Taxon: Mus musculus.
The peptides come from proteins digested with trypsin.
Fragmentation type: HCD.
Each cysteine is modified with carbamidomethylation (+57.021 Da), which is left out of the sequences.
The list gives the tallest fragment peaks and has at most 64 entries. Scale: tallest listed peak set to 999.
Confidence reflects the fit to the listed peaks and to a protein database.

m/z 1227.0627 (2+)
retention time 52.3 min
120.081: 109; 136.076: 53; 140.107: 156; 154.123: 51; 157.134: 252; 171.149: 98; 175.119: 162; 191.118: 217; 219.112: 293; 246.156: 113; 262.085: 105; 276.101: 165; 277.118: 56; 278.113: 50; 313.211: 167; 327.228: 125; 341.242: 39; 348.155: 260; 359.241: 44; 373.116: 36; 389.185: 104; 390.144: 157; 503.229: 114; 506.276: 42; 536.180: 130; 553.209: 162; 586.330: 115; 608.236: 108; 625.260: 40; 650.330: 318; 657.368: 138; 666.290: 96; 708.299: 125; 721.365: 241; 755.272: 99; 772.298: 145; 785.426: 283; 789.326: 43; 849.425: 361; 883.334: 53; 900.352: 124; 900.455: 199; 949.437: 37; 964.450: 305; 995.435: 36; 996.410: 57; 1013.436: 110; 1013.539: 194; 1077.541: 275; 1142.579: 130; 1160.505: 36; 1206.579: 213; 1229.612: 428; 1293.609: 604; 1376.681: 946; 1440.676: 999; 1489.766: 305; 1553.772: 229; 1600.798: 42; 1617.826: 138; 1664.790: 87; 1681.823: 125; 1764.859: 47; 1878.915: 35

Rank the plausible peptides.
AFEYNM(+15.99)QIFSELDQAGSM(+15.99)LAR (confident, 99%)

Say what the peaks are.
- F immonium, 120.081
- Y immonium, 136.076
- y1, 175.119
- a2, 191.118
- b2, 219.112
- y2, 246.156
- internal NM(+15.99), 262.085
- internal M(+15.99)Q, 276.101
- internal FE, 277.118
- internal YN, 278.113
- b3, 348.155
- y3, 359.241
- internal M(+15.99)QI, 389.185
- internal NM(+15.99)Q, 390.144
- internal NM(+15.99)QI, 503.229
- y4, 506.276
- internal YNM(+15.99)Q, 553.209
- y6-CH4SO, 586.330
- b5-NH3, 608.236
- b5, 625.260
- y6, 650.330
- y7-CH4SO, 657.368
- b6-CH4SO, 708.299
- y7, 721.365
- b6-NH3, 755.272
- b6, 772.298
- y8-CH4SO, 785.426
- y8, 849.425
- b7-NH3, 883.334
- b7, 900.352
- y9-CH4SO, 900.455
- b8-CH4SO, 949.437
- y9, 964.450
- b8-H2O, 995.435
- b8-NH3, 996.410
- b8, 1013.436
- y10-CH4SO, 1013.539
- y10, 1077.541
- y11-CH4SO, 1142.579
- b9, 1160.505
- y11, 1206.579
- y12-CH4SO, 1229.612
- y12, 1293.609
- y13-CH4SO, 1376.681
- y13, 1440.676
- y14-CH4SO, 1489.766
- y14, 1553.772
- y15-CH4SO, 1617.826
- y15-NH3, 1664.790
- y15, 1681.823
- y16-CH4SO, 1764.859

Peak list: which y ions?
y1, y2, y3, y4, y6, y7, y8, y9, y10, y11, y12, y13, y14 and y15.

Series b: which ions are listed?
b2, b3, b5, b6, b7, b8 and b9.

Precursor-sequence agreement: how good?
Expected m/z 1227.0592; deviation +2.8 ppm.